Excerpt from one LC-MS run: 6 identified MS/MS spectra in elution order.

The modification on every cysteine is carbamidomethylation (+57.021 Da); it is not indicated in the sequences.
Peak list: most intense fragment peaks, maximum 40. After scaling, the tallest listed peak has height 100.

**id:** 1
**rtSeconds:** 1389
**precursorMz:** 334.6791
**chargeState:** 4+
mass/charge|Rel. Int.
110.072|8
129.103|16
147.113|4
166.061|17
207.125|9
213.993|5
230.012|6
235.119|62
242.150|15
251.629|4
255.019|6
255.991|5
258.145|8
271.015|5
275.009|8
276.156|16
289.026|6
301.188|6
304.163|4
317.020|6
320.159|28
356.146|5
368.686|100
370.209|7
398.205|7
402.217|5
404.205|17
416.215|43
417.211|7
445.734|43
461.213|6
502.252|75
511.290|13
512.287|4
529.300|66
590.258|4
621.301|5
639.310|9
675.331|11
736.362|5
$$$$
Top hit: KTADLAPHPEEK
Posterior probability: 99%
Alternatives: none in contention
Precursor error: +3.2 ppm
Backbone bonds with an ion: 8 of 11
Protein: Calcium uptake protein 1, mitochondrial (MICU1, Q9BPX6)
Residues: 88-99
Ions assigned:
* 110.07 = H immonium
* 129.10 = y1-H2O+
* 147.11 = y1+
* 207.13 = int(PH-CO)
* 235.12 = int(PH)
* 251.63 = y4++
* 258.15 = y2-H2O+
* 276.16 = y2+
* 301.19 = b3+
* 320.16 = y5++
* 356.15 = int(PEE)
* 368.69 = y6++
* 398.21 = b4-H2O+
* 404.21 = y7++
* 416.22 = b4+
* 461.21 = int(PHPE)
* 502.25 = y4+
* 511.29 = b5-H2O+
* 529.30 = b5+
* 590.26 = int(PHPEE)
* 621.30 = y5-H2O+
* 639.31 = y5+
* 736.36 = y6+

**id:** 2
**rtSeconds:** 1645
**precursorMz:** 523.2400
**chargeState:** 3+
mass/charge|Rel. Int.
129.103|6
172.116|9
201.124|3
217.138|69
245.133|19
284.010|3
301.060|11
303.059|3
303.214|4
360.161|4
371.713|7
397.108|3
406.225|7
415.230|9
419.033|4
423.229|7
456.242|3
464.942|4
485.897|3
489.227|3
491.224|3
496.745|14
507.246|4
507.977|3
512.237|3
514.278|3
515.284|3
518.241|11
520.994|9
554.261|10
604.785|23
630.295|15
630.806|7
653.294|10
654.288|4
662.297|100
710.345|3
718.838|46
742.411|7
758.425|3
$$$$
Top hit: MLDTDGNEM[Oxidation]IEKR
Posterior probability: 90%
Alternatives: none in contention
Precursor error: -2.3 ppm
Backbone bonds with an ion: 6 of 12
Protein: Calcium uptake protein 2, mitochondrial (MICU2, Q8IYU8)
Residues: 183-195
Ions assigned:
* 217.14 = a2+
* 245.13 = b2+
* 303.21 = y2+
* 360.16 = b3+
* 415.23 = y3-NH3+
* 496.75 = y8++
* 554.26 = y9++
* 604.79 = y10++
* 630.30 = y11-CH4SO++
* 653.29 = y11-H2O++
* 662.30 = y11++
* 718.84 = y12++

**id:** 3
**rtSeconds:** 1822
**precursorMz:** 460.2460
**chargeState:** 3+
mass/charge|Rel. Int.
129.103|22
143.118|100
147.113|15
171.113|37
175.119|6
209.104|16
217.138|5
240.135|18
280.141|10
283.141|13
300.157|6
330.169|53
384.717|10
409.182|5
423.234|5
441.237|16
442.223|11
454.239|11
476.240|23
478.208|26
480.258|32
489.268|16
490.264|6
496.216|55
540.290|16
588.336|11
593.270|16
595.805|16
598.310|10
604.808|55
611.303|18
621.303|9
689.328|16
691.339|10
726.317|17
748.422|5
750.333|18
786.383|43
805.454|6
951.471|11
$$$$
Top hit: GLEKPKDMGFTR
Posterior probability: 99%
Alternatives: none in contention
Precursor error: +6.3 ppm
Backbone bonds with an ion: 8 of 11
Protein: Calcium uptake protein 1, mitochondrial (MICU1, Q9BPX6)
Residues: 444-455
Ions assigned:
* 143.12 = a2+
* 171.11 = b2+
* 175.12 = y1+
* 300.16 = b3+
* 384.72 = b7++
* 423.23 = y3+
* 441.24 = b8-H2O++
* 454.24 = precursor-H2O+++
* 476.24 = y8++
* 480.26 = y4+
* 540.29 = y9++
* 595.81 = y10-H2O++
* 604.81 = y10++
* 611.30 = y5+
* 726.32 = y6+
* 951.47 = y8+

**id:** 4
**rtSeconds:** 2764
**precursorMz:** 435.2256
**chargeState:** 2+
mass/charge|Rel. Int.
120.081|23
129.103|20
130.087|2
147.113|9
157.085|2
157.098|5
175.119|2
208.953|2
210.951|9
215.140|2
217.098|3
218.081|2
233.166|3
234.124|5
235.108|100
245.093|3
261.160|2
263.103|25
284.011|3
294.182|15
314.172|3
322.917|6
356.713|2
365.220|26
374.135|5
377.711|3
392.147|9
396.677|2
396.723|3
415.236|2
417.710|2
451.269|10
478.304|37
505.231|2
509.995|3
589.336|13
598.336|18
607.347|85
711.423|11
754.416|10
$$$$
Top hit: N[Deamidated]FEIAFK
Posterior probability: 99%
Alternatives: none in contention
Precursor error: +4.1 ppm
Backbone bonds with an ion: 6 of 6
Protein: Calcium uptake protein 1, mitochondrial (MICU1, Q9BPX6)
Residues: 222-228
Ions assigned:
* 120.08 = F immonium
* 129.10 = y1-H2O+
* 130.09 = y1-NH3+
* 147.11 = y1+
* 235.11 = a2+
* 245.09 = b2-H2O+
* 263.10 = b2+
* 294.18 = y2+
* 314.17 = int(EIA)
* 365.22 = y3+
* 374.14 = b3-H2O+
* 377.71 = y6++
* 392.15 = b3+
* 478.30 = y4+
* 505.23 = b4+
* 589.34 = y5-H2O+
* 607.35 = y5+
* 754.42 = y6+

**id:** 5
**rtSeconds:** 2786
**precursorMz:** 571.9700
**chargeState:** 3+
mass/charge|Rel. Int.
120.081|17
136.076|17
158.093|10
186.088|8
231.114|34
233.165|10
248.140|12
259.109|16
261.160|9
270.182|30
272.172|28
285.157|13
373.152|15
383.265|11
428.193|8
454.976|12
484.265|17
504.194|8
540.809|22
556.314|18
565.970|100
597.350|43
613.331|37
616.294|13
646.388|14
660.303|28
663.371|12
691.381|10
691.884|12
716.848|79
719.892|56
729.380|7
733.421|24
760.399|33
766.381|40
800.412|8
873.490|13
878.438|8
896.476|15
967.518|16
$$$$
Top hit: QFGGMLLAYSGVQSKK
Posterior probability: 90%
Alternatives: none in contention
Precursor error: -2.2 ppm
Backbone bonds with an ion: 8 of 15
Protein: Calcium uptake protein 1, mitochondrial (MICU1, Q9BPX6)
Residues: 326-341
Ions assigned:
* 120.08 = F immonium
* 136.08 = Y immonium
* 248.14 = a2+
* 259.11 = b2-NH3+
* 285.16 = int(GVQ)
* 373.15 = b4-NH3+
* 484.27 = y9++
* 504.19 = b5-NH3+
* 540.81 = y10++
* 565.97 = precursor-H2O+++
* 597.35 = y11++
* 616.29 = b6-H2O+
* 646.39 = y6+
* 691.38 = y13++
* 691.88 = y13++ isotope
* 719.89 = y14++
* 729.38 = b7-H2O+
* 733.42 = y7+
* 800.41 = b8-H2O+
* 896.48 = y8+
* 967.52 = y9+

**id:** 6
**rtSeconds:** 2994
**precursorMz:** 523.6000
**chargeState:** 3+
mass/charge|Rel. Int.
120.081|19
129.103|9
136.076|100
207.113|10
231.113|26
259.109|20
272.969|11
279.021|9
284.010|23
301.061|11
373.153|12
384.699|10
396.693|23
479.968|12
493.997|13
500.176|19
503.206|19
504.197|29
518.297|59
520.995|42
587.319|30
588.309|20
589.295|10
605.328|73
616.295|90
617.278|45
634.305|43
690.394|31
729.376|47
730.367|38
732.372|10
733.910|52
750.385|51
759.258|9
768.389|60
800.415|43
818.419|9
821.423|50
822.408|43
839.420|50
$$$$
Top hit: [Gln->pyro-Glu]-QFGGMLLAYSGVQSK
Posterior probability: 99%
Alternatives: none in contention
Precursor error: +4.9 ppm
Backbone bonds with an ion: 9 of 14
Protein: Calcium uptake protein 1, mitochondrial (MICU1, Q9BPX6)
Residues: 326-340
Ions assigned:
* 120.08 = F immonium
* 129.10 = y1-H2O+
* 136.08 = Y immonium
* 231.11 = a2+
* 259.11 = b2+
* 373.15 = b4+
* 384.70 = y7++
* 504.20 = b5+
* 518.30 = y5+
* 587.32 = y6-H2O+
* 588.31 = y6-NH3+
* 605.33 = y6+
* 617.28 = b6+
* 729.38 = y14++
* 730.37 = b7+
* 750.39 = y7-H2O+
* 768.39 = y7+
* 821.42 = y8-H2O+
* 822.41 = y8-NH3+
* 839.42 = y8+

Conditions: The biological source of the sample is Homo sapiens. Proteolytic enzyme: trypsin. Which fragmentation method? HCD.